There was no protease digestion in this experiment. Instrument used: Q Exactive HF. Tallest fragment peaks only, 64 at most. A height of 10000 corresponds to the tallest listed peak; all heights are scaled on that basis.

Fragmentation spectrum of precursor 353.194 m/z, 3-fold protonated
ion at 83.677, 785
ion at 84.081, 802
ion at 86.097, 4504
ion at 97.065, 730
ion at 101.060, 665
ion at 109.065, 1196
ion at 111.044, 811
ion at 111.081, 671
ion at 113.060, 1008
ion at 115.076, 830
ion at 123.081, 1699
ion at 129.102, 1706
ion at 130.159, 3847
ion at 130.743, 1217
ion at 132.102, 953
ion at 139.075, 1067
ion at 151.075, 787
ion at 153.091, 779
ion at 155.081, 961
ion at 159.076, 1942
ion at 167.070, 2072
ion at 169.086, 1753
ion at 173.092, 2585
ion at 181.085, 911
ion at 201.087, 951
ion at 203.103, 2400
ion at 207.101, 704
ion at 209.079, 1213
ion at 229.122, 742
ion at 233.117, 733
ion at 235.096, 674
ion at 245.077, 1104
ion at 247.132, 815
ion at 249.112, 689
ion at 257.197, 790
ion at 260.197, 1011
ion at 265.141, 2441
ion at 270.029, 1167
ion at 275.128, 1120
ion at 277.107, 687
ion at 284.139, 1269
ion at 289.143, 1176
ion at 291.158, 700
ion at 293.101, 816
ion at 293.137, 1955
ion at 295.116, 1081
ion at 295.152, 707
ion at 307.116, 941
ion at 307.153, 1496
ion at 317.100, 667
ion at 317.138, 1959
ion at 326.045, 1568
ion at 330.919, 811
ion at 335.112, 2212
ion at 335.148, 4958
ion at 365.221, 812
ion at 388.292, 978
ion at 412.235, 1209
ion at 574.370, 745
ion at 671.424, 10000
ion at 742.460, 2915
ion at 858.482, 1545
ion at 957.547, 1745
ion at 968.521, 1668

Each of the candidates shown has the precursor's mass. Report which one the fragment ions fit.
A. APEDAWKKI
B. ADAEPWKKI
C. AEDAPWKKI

Answer C: AEDAPWKKI. The b and y ions that match come to 4 for A, 5 for B and 7 for C.

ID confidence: 0.99
Explained peaks:
132.102	y1
260.197	y2
388.292	y3
574.370	y4
671.424	y5
742.460	y6
201.087	b2
968.521	y8-H2O
173.092	a2
412.235	int(PWK)
84.081	imm K-NH3
86.097	imm L/I